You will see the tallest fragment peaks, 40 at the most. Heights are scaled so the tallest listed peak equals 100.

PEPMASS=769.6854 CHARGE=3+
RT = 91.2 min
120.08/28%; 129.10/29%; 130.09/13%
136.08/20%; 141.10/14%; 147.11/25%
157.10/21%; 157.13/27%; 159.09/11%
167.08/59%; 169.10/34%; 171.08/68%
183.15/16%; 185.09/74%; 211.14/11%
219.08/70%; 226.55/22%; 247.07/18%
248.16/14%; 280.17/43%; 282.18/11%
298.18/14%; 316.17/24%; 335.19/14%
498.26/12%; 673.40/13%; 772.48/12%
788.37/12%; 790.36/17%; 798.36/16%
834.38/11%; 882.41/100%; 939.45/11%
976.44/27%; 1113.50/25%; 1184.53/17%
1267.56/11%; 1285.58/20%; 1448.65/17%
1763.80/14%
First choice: DMPSIPAFYTAHWYEYSTK [0.99]
Molecular formula: C109H147N23O31S
Theoretical neutral mass: 2306.0354 Da
Protein match: ABC-type dipeptide transport system, periplasmic component (Ferpe_0409, H9UAK6)
Organism: Fervidobacterium pennivorans
Precursor neutral mass: 2306.034 Da
Order not shown by the fragments: D1-M2, P3-I5, P6-A7, Y14-E15
Interpreted peaks: 120.08 imm F | 129.10 y1-H2O | 130.09 y1-NH3 | 136.08 imm Y | 141.10 internal-PA-CO | 147.11 y1 | 157.10 internal-PS-CO | 167.08 internal-PS-H2O | 169.10 internal-PA | 183.15 internal-IP-CO | 185.09 internal-PS | 211.14 internal-IP | 219.08 a2 | 247.07 b2 | 248.16 y2 | 280.17 internal-PSI-H2O | 282.18 internal-IPA | 298.18 internal-PSI | 316.17 internal-PAF | 335.19 y3 | 498.26 y4 | 790.36 y6 | 798.36 y12++ | 882.41 y14++ | 976.44 y7 | 1113.50 y8 | 1184.53 y9 | 1285.58 y10 | 1448.65 y11 | 1763.80 y14

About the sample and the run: Sample: Fervidobacterium pennivorans DSM 9078. Proteins were extracted by bead-beating, briefly run into SDS-PAGE as a single band, alkylated and digested with trypsin. Peptides were analysed on an Orbitrap Exploris 480 in data-dependent mode and quantified by spectral counting. Experimental condition: strain: DSM 9078; genome: CP003260. The protein sample was treated with trypsin for digestion. What were the spectra measured on? Orbitrap Exploris 480.